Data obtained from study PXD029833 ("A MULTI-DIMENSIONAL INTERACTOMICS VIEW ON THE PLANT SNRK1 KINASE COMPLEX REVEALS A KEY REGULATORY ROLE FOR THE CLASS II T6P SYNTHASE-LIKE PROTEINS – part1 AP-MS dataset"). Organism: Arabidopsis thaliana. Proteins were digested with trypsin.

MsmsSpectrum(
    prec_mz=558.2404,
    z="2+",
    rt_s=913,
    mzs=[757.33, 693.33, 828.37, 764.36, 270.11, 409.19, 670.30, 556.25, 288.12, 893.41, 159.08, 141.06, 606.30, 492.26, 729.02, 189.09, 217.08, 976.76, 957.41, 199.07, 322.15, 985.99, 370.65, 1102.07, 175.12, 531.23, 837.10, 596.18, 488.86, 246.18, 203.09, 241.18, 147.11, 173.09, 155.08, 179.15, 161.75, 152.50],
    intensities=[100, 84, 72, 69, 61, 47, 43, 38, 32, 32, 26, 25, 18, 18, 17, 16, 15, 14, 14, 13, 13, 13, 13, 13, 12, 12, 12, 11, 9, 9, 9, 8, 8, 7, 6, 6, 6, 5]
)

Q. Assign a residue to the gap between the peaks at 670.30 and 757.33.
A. The gap equals 87.03 and corresponds to serine (S), which has a residue mass of 87.03.

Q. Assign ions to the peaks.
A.
- y(1) +R, 175.12
- y(2) +M(+15.99), 322.15
- y(3) +S, 409.19
- y(4) +F, 556.25
- y(5) +N, 670.30
- y(6) +S, 757.33
- y(7) +A, 828.37
- y(8) +E, 957.41
- b(2) +AS, 159.08
- b(3) +E, 288.12
- y(4)-CH4SO, 492.26
- y(5)-CH4SO, 606.30
- y(6)-CH4SO, 693.33
- y(6)-NH3^2, 370.65
- y(7)-CH4SO, 764.36
- y(8)-CH4SO, 893.41
- b(2)-H2O, 141.06
- b(3)-H2O, 270.11
- int SE-CO, 189.09
- int SE-H2O, 199.07
- int SE, 217.08

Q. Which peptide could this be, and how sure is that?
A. ASEASNFSM(+15.99)R 99%

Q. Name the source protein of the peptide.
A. Probable alpha,alpha-trehalose-phosphate synthase [UDP-forming] 7 (TPS7, Q9LMI0), residues 836 to 845.

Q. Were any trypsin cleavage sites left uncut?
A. There are none.

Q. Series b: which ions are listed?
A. b2 and b3.